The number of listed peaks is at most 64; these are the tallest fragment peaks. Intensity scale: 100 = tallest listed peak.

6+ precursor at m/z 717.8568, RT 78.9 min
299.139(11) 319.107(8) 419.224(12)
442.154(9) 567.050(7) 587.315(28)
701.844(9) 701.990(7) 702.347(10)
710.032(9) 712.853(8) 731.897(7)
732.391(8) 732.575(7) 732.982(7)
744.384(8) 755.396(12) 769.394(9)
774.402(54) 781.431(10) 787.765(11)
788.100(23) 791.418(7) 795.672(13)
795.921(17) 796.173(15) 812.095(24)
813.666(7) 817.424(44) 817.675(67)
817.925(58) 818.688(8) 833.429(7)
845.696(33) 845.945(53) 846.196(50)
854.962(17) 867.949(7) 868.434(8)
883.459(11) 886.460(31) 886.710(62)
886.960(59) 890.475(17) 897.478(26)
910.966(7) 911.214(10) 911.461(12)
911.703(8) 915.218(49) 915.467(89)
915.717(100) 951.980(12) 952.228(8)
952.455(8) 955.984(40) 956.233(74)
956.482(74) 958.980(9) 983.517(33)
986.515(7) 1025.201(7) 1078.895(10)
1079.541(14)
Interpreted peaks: 319.107: b3, 419.224: y4, 587.315: y6, 744.384: y15^2+, 755.396: y21^3+, 774.402: y22^3+, 812.095: y23^3+, 897.478: y10
Best hit: NM[+15.9949]GYYDYISPRFMTLLGHSRPIWYVGRDPAAAPATGNK
Confidence: weak, 45%
Other candidates: NMGYYDYISPRFM[+15.9949]TLLGHSRPIWYVGRDPAAAPATGNK (very weak, 15%); something else (weak, 40%)
Positional isomers that this scan does not fully resolve.
Measured neutral mass: 4301.097 Da

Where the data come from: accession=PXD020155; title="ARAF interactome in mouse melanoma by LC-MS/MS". The sample material stems from Mus musculus. The sample: strain: NRAS-mutated mouse melanoma cells; material: cultured melanoma cells; medium: HAM F-12 with 10% fetal bovine serum; extract: anti-ARAF immunoprecipitation, on-bead tryptic digest. Enzyme: trypsin. For these measurements the instrument was Q Exactive HF-X and fragmentation was done by HCD.